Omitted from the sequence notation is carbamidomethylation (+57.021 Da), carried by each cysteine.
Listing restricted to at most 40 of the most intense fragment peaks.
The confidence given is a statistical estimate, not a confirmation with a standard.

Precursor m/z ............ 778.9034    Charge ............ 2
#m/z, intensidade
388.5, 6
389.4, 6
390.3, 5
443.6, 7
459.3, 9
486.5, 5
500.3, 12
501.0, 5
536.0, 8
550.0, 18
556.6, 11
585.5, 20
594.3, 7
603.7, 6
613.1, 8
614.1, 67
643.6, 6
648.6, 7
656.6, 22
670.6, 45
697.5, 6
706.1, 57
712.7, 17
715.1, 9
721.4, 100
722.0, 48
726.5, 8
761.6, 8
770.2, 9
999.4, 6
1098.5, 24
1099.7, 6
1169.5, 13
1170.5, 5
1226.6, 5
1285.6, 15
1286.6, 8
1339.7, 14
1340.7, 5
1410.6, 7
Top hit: DRPYGHCLVAGLAK (99%)
Modifications: only the fixed ones
Chemical formula: C68H109N21O19S
Monoisotopic mass: 1555.7929 Da
Precursor mass error: -0.4 ppm
Matched intensity: 72%
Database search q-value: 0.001
Neutral mass: 1555.792 Da
Stretches of unproven order: P3-H6
Assignments: y5 (459.3), y12 (1285.6), y12 2+ (643.6), y13 2+ (721.4), b6 (726.5), b7 2+ (443.6), b8 (999.4), b8 2+ (500.3), b9 (1098.5), b9 2+ (550.0), b10 (1169.5), b10 2+ (585.5), b11 (1226.6), b11 2+ (614.1), b12 (1339.7), b12 2+ (670.6), b13 (1410.6), b13 2+ (706.1), prec-H2O 2+ (770.2), b9 M+1 (1099.7), b10 M+1 (1170.5), y12 M+1 (1286.6), b12 M+1 (1340.7)

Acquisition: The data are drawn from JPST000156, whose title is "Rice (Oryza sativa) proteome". Sample: Oryza sativa. Digested with trypsin. The instrument in this experiment was LTQ Orbitrap. Fragments were measured at unit resolution, so match them within 0.5 m/z.